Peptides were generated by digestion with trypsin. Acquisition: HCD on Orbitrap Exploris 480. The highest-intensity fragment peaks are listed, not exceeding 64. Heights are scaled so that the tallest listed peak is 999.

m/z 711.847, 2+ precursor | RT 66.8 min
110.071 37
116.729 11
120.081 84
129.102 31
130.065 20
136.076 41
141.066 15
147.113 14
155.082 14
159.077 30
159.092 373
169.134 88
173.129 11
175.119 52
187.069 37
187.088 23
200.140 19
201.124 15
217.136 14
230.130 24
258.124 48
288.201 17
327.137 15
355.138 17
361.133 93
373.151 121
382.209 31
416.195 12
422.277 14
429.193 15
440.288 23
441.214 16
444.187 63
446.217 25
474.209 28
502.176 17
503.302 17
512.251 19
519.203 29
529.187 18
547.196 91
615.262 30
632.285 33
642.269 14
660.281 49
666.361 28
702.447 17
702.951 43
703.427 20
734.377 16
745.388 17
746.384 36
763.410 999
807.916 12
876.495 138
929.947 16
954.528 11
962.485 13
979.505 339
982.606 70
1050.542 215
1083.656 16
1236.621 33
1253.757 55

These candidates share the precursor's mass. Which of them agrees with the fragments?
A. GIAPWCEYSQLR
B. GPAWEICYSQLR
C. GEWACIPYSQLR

Option: C; peptide: GEWACIPYSQLR.

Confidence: 0.99
Explained peaks:
y1: 175.119
y2: 288.201
y5: 666.361
y6: 763.410
y6^2+: 382.209
y7: 876.495
y8: 979.505
y9: 1050.542
y10: 1236.621
b2: 187.069
b3: 373.151
b4: 444.187
b5: 547.196
b6: 660.281
y6-NH3: 746.384
y8-NH3: 962.485
b3-H2O: 355.138
b5-H2O: 529.187
b6-H2O: 642.269
a2: 159.077
a4: 416.195
a5: 519.203
a6: 632.285
WA-CO internal: 230.130
WA internal: 258.124
WAC internal: 361.133
imm(Y): 136.076
imm(W): 159.092